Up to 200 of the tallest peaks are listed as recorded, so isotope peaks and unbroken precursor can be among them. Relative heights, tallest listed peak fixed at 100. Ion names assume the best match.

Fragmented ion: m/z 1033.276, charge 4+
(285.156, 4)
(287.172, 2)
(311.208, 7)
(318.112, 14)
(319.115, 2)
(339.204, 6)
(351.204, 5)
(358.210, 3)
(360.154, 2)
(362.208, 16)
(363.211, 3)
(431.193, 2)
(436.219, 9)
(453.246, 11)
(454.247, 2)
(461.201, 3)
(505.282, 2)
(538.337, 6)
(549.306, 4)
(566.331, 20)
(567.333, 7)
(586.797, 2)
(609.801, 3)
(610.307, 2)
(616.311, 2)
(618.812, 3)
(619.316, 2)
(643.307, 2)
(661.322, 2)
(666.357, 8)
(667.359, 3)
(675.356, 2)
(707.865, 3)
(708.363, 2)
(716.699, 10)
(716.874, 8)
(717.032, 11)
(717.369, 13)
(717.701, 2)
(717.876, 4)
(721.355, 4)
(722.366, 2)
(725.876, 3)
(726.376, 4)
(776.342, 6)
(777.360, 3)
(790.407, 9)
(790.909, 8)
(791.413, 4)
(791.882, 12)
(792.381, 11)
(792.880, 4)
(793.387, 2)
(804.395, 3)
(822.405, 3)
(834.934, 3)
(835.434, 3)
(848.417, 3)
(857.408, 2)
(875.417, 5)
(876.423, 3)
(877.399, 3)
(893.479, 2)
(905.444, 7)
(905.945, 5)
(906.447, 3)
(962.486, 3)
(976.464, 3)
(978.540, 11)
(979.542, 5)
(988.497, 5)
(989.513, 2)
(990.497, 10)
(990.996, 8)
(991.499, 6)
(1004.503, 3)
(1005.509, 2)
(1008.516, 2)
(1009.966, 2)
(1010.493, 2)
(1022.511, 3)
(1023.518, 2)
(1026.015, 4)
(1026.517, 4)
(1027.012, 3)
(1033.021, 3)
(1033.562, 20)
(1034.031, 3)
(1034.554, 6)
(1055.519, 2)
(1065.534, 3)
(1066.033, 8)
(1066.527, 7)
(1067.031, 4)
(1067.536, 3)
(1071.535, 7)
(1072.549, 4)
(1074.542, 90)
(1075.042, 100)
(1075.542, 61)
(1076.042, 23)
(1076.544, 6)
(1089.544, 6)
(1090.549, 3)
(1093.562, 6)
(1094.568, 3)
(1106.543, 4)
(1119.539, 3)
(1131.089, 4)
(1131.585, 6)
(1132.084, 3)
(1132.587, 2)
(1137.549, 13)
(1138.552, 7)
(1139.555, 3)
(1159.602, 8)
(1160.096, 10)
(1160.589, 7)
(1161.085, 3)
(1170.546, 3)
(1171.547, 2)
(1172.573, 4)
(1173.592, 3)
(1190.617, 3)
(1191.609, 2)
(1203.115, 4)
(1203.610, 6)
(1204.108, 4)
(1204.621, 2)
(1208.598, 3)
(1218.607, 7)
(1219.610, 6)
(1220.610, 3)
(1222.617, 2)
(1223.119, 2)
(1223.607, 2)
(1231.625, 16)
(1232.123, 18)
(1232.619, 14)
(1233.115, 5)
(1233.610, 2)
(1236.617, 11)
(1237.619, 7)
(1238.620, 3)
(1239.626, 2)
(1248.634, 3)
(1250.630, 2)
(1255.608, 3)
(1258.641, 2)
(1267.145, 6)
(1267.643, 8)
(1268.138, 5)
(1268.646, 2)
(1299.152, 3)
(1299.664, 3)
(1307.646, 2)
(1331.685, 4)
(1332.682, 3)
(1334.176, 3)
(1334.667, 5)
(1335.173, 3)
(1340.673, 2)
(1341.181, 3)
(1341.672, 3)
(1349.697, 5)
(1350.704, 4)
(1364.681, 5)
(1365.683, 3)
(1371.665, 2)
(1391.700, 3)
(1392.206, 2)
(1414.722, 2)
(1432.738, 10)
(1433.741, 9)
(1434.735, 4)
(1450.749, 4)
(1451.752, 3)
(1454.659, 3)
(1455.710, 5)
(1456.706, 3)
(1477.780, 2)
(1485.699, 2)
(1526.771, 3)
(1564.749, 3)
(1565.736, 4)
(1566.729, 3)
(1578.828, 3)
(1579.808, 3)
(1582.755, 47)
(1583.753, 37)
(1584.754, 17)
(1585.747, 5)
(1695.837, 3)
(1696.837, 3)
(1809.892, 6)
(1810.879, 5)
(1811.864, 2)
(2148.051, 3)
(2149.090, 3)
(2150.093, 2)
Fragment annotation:
  351.204 y3
  978.540 y8
  1093.562 y9
  1208.598 y10
  1371.665 y11
  1485.699 y12
  1582.755 y13
  791.882 y13^2+
  1695.837 y14
  848.417 y14^2+
  1809.892 y15
  905.444 y15^2+
  990.497 y17^2+
  1026.015 y18^2+
  1074.542 y19^2+
  716.699 y19^3+
  1131.089 y20^2+
  1159.602 y21^2+
  1203.115 y22^2+
  1231.625 y23^2+
  1267.145 y24^2+
  1340.673 y25^2+
  362.208 b3
  721.355 b6
  822.405 b7
  1022.511 b9
  1137.549 b10
  1236.617 b11
  1349.697 b12
  1450.749 b13
  1564.749 y13-H2O
  1565.736 y13-NH3
  1065.534 y19-H2O^2+
  1066.033 y19-NH3^2+
  1222.617 y23-H2O^2+
  804.395 b7-H2O
  1004.503 b9-H2O
  1119.539 b10-H2O
  1218.607 b11-H2O
  1331.685 b12-H2O
  1432.738 b13-H2O
  1579.808 b14-H2O
  285.156 int GIN
  339.204 int GIPA
  360.154 int PDF
  453.246 int PAGIN
  461.201 int TPDF
  566.331 int PAGINI
  661.322 int PDFTSL
  363.211 b3 iso1
  454.247 int PAGIN iso1
  567.333 int PAGINI iso1
  717.032 y19^3+ iso1
  717.369 y19^3+ iso2
  717.701 y19^3+ iso3
  722.366 b6 iso1
  792.381 y13^2+ iso1
  792.880 y13^2+ iso2
  793.387 y13^2+ iso3
  905.945 y15^2+ iso1
  906.447 y15^2+ iso2
  979.542 y8 iso1
  990.996 y17^2+ iso1
  991.499 y17^2+ iso2
  1005.509 b9-H2O iso1
  1023.518 b9 iso1
  1026.517 y18^2+ iso1
  1027.012 y18^2+ iso2
  1066.527 y19-NH3^2+ iso1
  1067.031 y19-NH3^2+ iso2
  1067.536 y19-NH3^2+ iso3
  1075.042 y19^2+ iso1
  1075.542 y19^2+ iso2
  1076.042 y19^2+ iso3
  1094.568 y9 iso1
  1131.585 y20^2+ iso1
  1132.084 y20^2+ iso2
  1132.587 y20^2+ iso3
  1138.552 b10 iso1
  1139.555 b10 iso2
  1160.096 y21^2+ iso1
  1160.589 y21^2+ iso2
  1161.085 y21^2+ iso3
  1203.610 y22^2+ iso1
  1204.108 y22^2+ iso2
  1219.610 b11-H2O iso1
  1220.610 b11-H2O iso2
  1223.119 y23-H2O^2+ iso1
  1232.123 y23^2+ iso1
  1232.619 y23^2+ iso2
  1233.115 y23^2+ iso3
  1237.619 b11 iso1
  1238.620 b11 iso2
  1239.626 b11 iso3
  1267.643 y24^2+ iso1
  1268.138 y24^2+ iso2
  1268.646 y24^2+ iso3
  1332.682 b12-H2O iso1
  1341.181 y25^2+ iso1
  1341.672 y25^2+ iso2
  1350.704 b12 iso1
  1433.741 b13-H2O iso1
  1434.735 b13-H2O iso2
  1451.752 b13 iso1
  1566.729 y13-NH3 iso1
  1583.753 y13 iso1
  1584.754 y13 iso2
  1585.747 y13 iso3
  1696.837 y14 iso1
Sequence: FLTPDFTSLDVLTFAGSGIPAGINIPNYDDLRQTEGFK
Confidence: 0.99
Alternatives: -
Elemental formula: C189H285N45O59
Monoisotopic mass: 4129.0684 Da
Share of listed intensity explained: 73%
Cleavages seen: 25 of 37
Protein: Dipeptidyl peptidase 3 (DPP3, Q9NY33)
Protein positions: 368-405

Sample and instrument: Material from Homo sapiens was analysed. The proteins were cleaved with trypsin. Fragmentation technique: HCD.